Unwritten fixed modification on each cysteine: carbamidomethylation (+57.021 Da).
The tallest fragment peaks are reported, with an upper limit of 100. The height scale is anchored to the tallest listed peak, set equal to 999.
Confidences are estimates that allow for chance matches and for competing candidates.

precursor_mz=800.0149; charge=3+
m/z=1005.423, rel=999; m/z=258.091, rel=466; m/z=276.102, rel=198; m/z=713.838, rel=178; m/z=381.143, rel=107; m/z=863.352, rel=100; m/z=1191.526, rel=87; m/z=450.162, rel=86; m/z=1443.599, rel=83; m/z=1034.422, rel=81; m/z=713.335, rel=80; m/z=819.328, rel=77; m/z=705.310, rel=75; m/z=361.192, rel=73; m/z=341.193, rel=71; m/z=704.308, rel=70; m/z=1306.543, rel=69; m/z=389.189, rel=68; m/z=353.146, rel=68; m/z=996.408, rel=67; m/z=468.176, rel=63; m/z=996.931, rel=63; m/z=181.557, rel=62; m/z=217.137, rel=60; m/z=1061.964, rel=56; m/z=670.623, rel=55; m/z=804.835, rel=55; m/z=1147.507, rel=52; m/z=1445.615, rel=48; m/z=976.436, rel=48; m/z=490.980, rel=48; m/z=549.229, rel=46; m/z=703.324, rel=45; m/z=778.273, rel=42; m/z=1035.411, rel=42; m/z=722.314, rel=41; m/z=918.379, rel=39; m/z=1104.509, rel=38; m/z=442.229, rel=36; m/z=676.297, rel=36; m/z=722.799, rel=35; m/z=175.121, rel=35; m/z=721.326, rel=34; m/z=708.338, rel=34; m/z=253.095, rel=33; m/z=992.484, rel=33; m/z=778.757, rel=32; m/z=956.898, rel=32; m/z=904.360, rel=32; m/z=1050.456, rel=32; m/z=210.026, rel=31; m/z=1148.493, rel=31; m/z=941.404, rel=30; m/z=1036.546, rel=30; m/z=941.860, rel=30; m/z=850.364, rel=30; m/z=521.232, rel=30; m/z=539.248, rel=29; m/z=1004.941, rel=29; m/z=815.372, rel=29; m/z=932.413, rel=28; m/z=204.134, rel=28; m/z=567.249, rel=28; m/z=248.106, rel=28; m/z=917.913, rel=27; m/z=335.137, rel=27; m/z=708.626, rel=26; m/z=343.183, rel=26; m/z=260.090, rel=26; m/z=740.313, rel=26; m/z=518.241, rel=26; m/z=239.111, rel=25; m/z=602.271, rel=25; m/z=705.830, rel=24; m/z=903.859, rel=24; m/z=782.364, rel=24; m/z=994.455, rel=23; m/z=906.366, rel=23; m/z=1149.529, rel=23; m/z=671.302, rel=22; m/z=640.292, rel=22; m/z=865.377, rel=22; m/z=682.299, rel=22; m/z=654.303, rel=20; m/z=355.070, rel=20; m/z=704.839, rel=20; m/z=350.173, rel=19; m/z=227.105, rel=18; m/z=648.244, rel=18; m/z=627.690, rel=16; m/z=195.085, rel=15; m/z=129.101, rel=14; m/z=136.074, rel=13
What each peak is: [(129.101, "y1-H2O"), (204.134, "y2"), (248.106, "a3"), (253.095, "HD internal"), (258.091, "b3-H2O"), (260.090, "DSG internal"), (276.102, "b3"), (341.193, "y3"), (361.192, "a4"), (381.143, "PN[-17.0265]GE internal"), (389.189, "b4"), (468.176, "PN[-17.0265]GES internal"), (602.271, "y5"), (703.324, "y6"), (722.314, "y13 2+"), (815.372, "y15 2+"), (863.352, "y7"), (956.898, "y18 2+"), (976.436, "y8"), (996.408, "y19-H2O 2+"), (996.931, "y19-NH3 2+"), (1005.423, "y19 2+"), (1061.964, "y20 2+"), (1104.509, "y10"), (1191.526, "y11"), (1306.543, "y12"), (1443.599, "y13")]
Best match: GSMIPN[-17.0265]GESVHDSGAICTCTHGK (0.70)
Precursor neutral mass: 2397.023 Da

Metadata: The sample was taken from Homo sapiens. Proteolytic enzyme: trypsin. MS2 spectra: HCD, acquired on Orbitrap Eclipse.